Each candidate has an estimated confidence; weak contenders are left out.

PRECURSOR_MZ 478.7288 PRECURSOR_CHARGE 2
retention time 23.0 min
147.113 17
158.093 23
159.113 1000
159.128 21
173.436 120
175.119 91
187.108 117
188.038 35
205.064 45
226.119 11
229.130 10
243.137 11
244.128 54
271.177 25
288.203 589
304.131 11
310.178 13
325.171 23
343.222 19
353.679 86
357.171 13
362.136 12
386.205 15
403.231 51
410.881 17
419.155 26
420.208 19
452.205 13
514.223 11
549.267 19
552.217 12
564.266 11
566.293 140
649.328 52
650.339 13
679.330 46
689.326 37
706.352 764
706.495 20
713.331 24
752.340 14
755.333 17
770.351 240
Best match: SVGM[Oxidation]YDLR (99%)
Mods: oxidation on M4
Elemental formula: C40H65N11O14S
Calculated mass: 955.4433 Da
Share of listed intensity explained: 85%
Bond coverage: 6 of 7
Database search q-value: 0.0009
Measured neutral mass: 955.443 Da
Order not fixed by the main ion series: S1-V2
Explained peaks:
158.093,y(1)-NH3
159.113,a(2)
175.119,y(1)
187.108,b(2)
205.064,internal-GM[Oxidation]
226.119,b(3)-H2O
244.128,b(3)
271.177,y(2)-NH3
288.203,y(2)
304.131,internal-VGM[Oxidation]
325.171,y(5)-CH4SO 2+
357.171,y(5) 2+
386.205,y(3)-NH3
403.231,y(3)
549.267,y(4)-NH3
566.293,y(4)
649.328,y(5)-CH4SO
706.352,y(6)-CH4SO
713.331,y(5)
752.340,y(6)-H2O
770.351,y(6)

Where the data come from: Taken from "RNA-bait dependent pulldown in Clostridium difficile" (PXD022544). The sample was prepared from Clostridioides difficile 630. Experimental condition: strain: 630; material: cell lysate; extract: RNA-bait pull-down eluate (streptavidin beads). The proteins underwent trypsin digestion. Mass spectrometer Orbitrap Fusion, fragmentation HCD.